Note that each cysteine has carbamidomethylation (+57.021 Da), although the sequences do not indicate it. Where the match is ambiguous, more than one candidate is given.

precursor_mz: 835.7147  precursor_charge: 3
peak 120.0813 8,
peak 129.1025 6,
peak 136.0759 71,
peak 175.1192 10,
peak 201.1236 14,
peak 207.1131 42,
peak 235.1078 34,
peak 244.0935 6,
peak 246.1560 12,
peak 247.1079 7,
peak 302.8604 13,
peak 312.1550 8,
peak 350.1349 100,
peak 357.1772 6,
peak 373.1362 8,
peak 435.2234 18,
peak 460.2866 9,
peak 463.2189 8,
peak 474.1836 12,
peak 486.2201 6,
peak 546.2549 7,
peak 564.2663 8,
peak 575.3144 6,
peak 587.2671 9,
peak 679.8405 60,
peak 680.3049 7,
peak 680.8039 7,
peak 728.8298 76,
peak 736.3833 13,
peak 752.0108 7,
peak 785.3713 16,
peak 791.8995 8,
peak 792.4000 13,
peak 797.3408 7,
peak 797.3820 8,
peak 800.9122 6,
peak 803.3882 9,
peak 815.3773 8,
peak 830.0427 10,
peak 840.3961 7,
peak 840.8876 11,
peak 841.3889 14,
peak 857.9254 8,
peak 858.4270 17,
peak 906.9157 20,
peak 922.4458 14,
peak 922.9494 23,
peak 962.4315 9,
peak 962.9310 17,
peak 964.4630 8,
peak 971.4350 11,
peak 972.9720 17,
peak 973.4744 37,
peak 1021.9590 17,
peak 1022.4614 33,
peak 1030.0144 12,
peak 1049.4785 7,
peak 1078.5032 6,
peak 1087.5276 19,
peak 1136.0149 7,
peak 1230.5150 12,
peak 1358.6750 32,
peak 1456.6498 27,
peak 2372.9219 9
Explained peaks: [(136.0759, "Y immonium"), (175.1192, "y1"), (207.1131, "a2"), (235.1078, "b2"), (244.0935, "internal DQ"), (246.1560, "y2"), (350.1349, "b3"), (357.1772, "internal DQL"), (373.1362, "internal EDQ"), (435.2234, "a4"), (460.2866, "y4"), (463.2189, "b4"), (474.1836, "internal TEDQ"), (486.2201, "internal EDQL"), (546.2549, "b5-H2O"), (564.2663, "b5"), (575.3144, "y5"), (679.8405, "y12-H3PO4 2+"), (680.3049, "y11 2+"), (680.8039, "y11 2+ isotope"), (728.8298, "y12 2+"), (736.3833, "y13-H3PO4 2+"), (785.3713, "y13 2+"), (830.0427, "precursor-NH3 3+"), (840.3961, "y14-H2O 2+"), (840.8876, "y14-NH3 2+"), (841.3889, "y14-NH3 2+ isotope"), (857.9254, "y15-H3PO4 2+"), (906.9157, "y15 2+"), (922.4458, "y16-H3PO4 2+"), (922.9494, "y16-H3PO4 2+ isotope"), (962.4315, "y16-H2O 2+"), (962.9310, "y16-NH3 2+"), (971.4350, "y16 2+"), (972.9720, "y17-H3PO4 2+"), (973.4744, "y17-H3PO4 2+ isotope"), (1021.9590, "y17 2+"), (1022.4614, "y17 2+ isotope"), (1049.4785, "b9"), (1078.5032, "y18 2+"), (1136.0149, "y19 2+"), (1358.6750, "y12-H3PO4"), (1456.6498, "y12")]
Best hit: YADLTEDQLPSCES(+79.97)LKDTIAR
Estimated confidence: leaning
Competing matches: YADLTEDQLPS(+79.97)CESLKDTIAR [doubtful]
The fragments leave the site open.
From protein: Phosphoglycerate mutase 1 (PGAM1, P18669)
Organism: Homo sapiens
Neutral mass: 2504.122 Da

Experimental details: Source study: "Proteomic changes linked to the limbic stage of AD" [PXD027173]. Species sampled: Homo sapiens. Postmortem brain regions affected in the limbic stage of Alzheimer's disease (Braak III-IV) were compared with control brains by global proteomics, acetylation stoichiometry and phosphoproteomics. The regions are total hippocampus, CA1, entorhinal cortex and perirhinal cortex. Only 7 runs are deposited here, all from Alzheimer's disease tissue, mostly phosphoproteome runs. Cryostat sections lysed in SDS/DTT, alkylated, ethanol precipitated; lysines chemically acetylated with NAS-d3 for global/acetylome, or Fe(III)-IMAC phosphopeptide enrichment; tryptic digestion; nanoLC C18 on Q Exactive HF-X, top20 or top15 DDA. Conditions of this sample: material: brain tissue, entorhinal cortex; clinical group: Alzheimer's disease (Braak stage III-IV); extract: Fe(III)-IMAC phosphopeptide enrichment. Digestion was done with trypsin. The data were collected using HCD fragmentation.